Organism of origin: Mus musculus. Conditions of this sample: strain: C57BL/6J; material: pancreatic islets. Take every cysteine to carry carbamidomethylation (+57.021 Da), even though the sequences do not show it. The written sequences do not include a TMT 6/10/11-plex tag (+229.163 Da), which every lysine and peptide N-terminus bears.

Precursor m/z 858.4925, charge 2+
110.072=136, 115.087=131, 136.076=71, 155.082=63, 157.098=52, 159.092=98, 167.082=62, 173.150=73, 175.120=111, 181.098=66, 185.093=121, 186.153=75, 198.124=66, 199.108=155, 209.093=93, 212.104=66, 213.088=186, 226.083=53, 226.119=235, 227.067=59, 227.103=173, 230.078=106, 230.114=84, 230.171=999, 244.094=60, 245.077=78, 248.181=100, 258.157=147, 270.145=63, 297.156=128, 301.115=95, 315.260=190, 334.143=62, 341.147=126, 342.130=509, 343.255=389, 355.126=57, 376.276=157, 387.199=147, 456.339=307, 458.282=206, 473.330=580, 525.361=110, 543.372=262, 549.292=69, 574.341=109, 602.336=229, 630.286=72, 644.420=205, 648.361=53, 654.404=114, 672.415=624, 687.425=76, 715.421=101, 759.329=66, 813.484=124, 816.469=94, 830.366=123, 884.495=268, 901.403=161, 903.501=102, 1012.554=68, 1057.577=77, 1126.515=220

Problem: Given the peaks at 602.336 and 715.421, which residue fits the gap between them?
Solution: Difference 113.085, in line with leucine or isoleucine (L/I) (residue mass 113.084).

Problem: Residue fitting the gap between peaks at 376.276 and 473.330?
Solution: The gap equals 97.054 and corresponds to proline (P), which has a residue mass of 97.053.

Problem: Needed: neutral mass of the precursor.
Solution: It comes to 1714.970 Da, via (m/z − 1.00728) × 2.

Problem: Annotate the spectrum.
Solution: cleaved tag (230.17), y2 (473.33), b1 (343.26), b4 (602.34), b2 (458.28), a1 (315.26), y1 (376.28), y5 (813.48), a4 (574.34), b7 (903.50), b5 (715.42), W immonium (159.09), b6 (816.47), b9 (1057.58), a5 (687.43)

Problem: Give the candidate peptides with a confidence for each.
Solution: LN(deam)GSITSPGWPK (0.99)

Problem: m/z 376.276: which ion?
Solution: The peak at m/z 376.276 is the ion y1, which here means the last residue (K), charge 1+.

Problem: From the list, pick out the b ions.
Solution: b1, b2, b4, b5, b6, b7 and b9.

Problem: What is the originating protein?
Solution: Bone morphogenetic protein 1 (Bmp1, P98063), residues 603 to 614.

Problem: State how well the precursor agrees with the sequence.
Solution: The theoretical m/z is 858.4903, which gives an error of +2.6 ppm.